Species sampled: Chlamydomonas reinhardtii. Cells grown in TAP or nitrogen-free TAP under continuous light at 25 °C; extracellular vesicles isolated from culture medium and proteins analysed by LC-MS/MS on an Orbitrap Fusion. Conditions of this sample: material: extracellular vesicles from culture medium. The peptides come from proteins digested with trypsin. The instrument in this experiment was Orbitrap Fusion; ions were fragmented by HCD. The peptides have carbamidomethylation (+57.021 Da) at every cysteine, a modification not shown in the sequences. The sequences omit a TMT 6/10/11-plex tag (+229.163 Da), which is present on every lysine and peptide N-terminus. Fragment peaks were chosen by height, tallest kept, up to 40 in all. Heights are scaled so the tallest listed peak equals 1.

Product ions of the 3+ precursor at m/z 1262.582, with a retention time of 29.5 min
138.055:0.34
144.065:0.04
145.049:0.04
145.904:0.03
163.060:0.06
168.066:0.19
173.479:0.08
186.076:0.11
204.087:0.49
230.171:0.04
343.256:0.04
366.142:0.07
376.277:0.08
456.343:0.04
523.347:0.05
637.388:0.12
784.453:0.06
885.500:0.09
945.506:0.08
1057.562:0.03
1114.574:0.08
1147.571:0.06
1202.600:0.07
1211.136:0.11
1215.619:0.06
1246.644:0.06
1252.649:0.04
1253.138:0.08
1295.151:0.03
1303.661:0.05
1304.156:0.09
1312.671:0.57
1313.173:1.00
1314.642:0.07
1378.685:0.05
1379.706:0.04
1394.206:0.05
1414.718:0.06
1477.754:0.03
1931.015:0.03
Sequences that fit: {"LLGNTTDVYASGDTFNFK, glycosylated (about 1362 Da of glycan, composition uncertain), taking the precursor as the M+2 isotope peak": "90%"}
Fragment matches:
138.055:0.34 ox HexNAc fragment
144.065:0.04 ox HexNAc fragment
145.049:0.04 ?
145.904:0.03 ?
163.060:0.06 ?
168.066:0.19 ox HexNAc-2H2O
173.479:0.08 ?
186.076:0.11 ox HexNAc-H2O
204.087:0.49 ox HexNAc
230.171:0.04 tag ion
343.256:0.04 b1
366.142:0.07 ox HexHexNAc
376.277:0.08 y1
456.343:0.04 b2
523.347:0.05 y2
637.388:0.12 y3
784.453:0.06 y4
885.500:0.09 y5
945.506:0.08 ?
1057.562:0.03 y7
1114.574:0.08 ?
1147.571:0.06 ?
1202.600:0.07 ?
1211.136:0.11 Y0++
1215.619:0.06 y9
1246.644:0.06 ?
1252.649:0.04 ?
1253.138:0.08 ?
1295.151:0.03 ?
1303.661:0.05 ?
1304.156:0.09 ?
1312.671:0.57 Y1++
1313.173:1.00 Y1++ 13C
1314.642:0.07 ?
1378.685:0.05 y10
1379.706:0.04 ?
1394.206:0.05 ?
1414.718:0.06 ?
1477.754:0.03 y11
1931.015:0.03 ?